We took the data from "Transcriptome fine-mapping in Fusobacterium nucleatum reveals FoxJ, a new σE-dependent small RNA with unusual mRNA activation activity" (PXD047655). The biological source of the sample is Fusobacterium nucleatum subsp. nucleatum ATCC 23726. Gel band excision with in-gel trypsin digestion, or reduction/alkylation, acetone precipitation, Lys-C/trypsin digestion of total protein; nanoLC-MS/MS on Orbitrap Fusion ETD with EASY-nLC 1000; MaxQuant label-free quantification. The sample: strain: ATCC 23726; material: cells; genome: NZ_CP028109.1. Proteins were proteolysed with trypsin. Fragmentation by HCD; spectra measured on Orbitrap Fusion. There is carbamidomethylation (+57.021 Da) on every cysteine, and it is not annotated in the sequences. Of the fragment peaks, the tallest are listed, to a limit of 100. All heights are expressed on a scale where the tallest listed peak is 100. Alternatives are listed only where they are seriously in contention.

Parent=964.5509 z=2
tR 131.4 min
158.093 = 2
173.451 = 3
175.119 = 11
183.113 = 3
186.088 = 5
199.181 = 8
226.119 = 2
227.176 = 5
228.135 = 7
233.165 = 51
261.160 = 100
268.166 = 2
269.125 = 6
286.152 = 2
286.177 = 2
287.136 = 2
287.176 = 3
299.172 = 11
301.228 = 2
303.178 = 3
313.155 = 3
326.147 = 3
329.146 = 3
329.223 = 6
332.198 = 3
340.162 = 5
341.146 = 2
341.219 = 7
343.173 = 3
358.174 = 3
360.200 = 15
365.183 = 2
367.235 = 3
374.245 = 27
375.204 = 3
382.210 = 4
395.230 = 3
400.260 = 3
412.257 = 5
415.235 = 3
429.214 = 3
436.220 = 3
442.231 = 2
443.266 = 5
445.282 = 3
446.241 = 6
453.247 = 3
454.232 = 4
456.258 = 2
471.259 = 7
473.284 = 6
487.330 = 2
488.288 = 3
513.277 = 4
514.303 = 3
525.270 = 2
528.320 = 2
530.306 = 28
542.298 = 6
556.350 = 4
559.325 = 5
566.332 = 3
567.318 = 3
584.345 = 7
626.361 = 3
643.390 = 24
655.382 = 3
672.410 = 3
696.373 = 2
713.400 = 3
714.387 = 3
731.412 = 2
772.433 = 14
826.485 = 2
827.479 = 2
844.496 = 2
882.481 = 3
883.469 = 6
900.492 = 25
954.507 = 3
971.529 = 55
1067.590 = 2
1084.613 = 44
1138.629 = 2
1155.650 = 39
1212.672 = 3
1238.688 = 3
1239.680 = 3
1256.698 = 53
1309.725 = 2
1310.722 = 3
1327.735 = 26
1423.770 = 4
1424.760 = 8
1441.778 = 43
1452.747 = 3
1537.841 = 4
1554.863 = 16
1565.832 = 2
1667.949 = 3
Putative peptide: LFIINATALAQEIGLGQR (confidence 99%)
Elemental formula: C87H146N24O25
Calculated monoisotopic mass: 1927.0891 Da
Error: -1.0 ppm
Intensity explained: 85%
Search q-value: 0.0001
Order not shown by the fragments: L1-F2
Ion assignments:
y1-NH3: 158.093
y1: 175.119
internal NA: 186.088
internal II-CO: 199.181
internal II: 227.176
internal IN: 228.135
a2: 233.165
b2: 261.160
internal TAL-H2O: 268.166
internal NAT-H2O: 269.125
y2-NH3: 286.152
internal TAL: 286.177
internal NAT: 287.136
internal INA: 299.172
y2: 303.178
internal AQE: 329.146
internal IIN: 341.219
y3-NH3: 343.173
internal NATA: 358.174
y3: 360.200
b3: 374.245
internal IINA: 412.257
internal LAQE: 442.231
y4-NH3: 456.258
y4: 473.284
b4: 487.330
internal FIIN: 488.288
y5-NH3: 513.277
y5: 530.306
b5-NH3: 584.345
y6-NH3: 626.361
y6: 643.390
b6-NH3: 655.382
b6: 672.410
y7: 772.433
b8-H2O: 826.485
b8: 844.496
y8-H2O: 882.481
y8-NH3: 883.469
y8: 900.492
y9-NH3: 954.507
y9: 971.529
y10-NH3: 1067.590
y10: 1084.613
y11-NH3: 1138.629
y11: 1155.650
y12-H2O: 1238.688
y12-NH3: 1239.680
y12: 1256.698
y13-H2O: 1309.725
y13-H2O isotope: 1310.722
y13: 1327.735
y14-H2O: 1423.770
y14-NH3: 1424.760
y14: 1441.778
y15-NH3: 1537.841
y15: 1554.863
y16: 1667.949